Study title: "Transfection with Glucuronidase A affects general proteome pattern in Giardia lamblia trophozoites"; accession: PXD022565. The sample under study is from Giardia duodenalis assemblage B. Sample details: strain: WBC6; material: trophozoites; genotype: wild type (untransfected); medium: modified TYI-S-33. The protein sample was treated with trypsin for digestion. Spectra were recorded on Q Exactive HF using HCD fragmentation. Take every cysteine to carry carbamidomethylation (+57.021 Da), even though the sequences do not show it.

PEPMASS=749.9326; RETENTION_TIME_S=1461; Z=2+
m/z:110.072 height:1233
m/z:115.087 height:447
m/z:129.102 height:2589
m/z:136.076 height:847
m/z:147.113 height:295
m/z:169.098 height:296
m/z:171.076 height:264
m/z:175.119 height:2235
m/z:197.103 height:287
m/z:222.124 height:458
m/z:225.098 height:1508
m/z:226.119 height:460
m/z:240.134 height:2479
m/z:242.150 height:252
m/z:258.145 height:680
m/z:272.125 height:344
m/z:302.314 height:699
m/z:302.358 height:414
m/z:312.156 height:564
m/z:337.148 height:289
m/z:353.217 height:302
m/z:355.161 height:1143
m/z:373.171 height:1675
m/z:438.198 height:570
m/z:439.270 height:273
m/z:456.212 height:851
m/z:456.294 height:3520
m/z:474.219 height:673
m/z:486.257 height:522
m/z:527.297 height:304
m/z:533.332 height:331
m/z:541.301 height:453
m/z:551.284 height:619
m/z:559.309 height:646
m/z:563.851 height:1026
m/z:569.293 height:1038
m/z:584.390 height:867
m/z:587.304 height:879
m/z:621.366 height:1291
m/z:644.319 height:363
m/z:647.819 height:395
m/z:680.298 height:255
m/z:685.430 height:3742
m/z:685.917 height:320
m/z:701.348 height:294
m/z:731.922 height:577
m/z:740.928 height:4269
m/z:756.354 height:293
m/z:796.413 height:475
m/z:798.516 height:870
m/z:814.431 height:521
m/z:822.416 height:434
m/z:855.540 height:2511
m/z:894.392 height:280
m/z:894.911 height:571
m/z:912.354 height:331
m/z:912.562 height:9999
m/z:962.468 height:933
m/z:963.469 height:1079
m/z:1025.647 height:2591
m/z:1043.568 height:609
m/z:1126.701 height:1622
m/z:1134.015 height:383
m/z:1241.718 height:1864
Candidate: EKDTLGGITKPAIR [0.99]
Molecular formula: C65H115N19O21 | Calculated mass: 1497.8515 Da | Precursor error: -0.6 ppm | Cleavages seen: 10 of 13 | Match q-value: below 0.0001 | Protein's organism: Giardia duodenalis | Precursor neutral mass: 1497.851 Da | Stretches of unproven order: E1-K2, P11-I13
Peak labels: 169.098 -> int PA | 175.119 -> y(1) | 240.134 -> b(2)-H2O | 258.145 -> b(2) | 355.161 -> b(3)-H2O | 373.171 -> b(3) | 439.270 -> y(4)-NH3 | 456.212 -> b(4)-H2O | 456.294 -> y(4) | 474.219 -> b(4) | 559.309 -> a(5) | 563.851 -> y(11)²⁺ | 569.293 -> b(5)-H2O | 584.390 -> y(5) | 587.304 -> b(5) | 621.366 -> y(12)²⁺ | 644.319 -> b(6) | 685.430 -> y(6) | 701.348 -> b(7) | 740.928 -> parent-H2O²⁺ | 796.413 -> b(8)-H2O | 798.516 -> y(7) | 814.431 -> b(8) | 855.540 -> y(8) | 912.562 -> y(9) | 1025.647 -> y(10) | 1043.568 -> b(10) | 1126.701 -> y(11) | 1241.718 -> y(12)